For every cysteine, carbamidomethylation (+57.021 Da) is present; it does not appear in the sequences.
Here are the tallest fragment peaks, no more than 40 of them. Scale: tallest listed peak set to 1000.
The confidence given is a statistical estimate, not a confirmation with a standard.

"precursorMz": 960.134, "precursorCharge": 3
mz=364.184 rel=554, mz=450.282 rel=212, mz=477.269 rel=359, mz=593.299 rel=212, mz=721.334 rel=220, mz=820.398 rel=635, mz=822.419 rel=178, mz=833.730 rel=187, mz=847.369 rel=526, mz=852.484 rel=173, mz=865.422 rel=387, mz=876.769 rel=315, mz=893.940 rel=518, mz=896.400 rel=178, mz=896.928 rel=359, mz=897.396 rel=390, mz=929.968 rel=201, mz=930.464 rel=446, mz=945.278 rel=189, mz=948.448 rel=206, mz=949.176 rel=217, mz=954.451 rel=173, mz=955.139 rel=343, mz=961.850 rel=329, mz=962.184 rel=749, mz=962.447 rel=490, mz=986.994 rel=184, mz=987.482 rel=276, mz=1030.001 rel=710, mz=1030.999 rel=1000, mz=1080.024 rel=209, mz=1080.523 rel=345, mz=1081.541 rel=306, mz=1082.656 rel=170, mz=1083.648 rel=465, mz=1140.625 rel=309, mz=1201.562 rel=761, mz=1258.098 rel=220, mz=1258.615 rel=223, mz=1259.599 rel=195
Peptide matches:
* SYLIDEVSNAGLEDAFIQHTNWDIK | 0.90
Modifications: none; Molecular formula: C129H192N32O43; Calculated mass: 2877.3821 Da; Explained intensity: 34%; Backbone bonds with an ion: 7 of 24; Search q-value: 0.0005; Measured neutral mass: 2877.380 Da; Order taken from the database: S1-Y2, D5-E6, S8-A10, L12-K25
Marked peaks: {"865.422": "y14^2+", "893.940": "y15^2+", "1030.001": "y18^2+", "1201.562": "y21^2+", "1258.098": "y22^2+", "876.769": "y23^3+", "364.184": "b3", "477.269": "b4", "721.334": "b6", "820.398": "b7", "954.451": "p-NH3^3+"}

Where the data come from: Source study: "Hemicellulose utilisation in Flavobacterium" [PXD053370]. The sample comes from Flavobacterium sp. F52. Recorded for this sample: strain: DSM2064 (UW101); material: whole cells; medium: minimal A medium with xyloglucan. Proteins were subjected to digestion with trypsin. Data acquired on Orbitrap Fusion.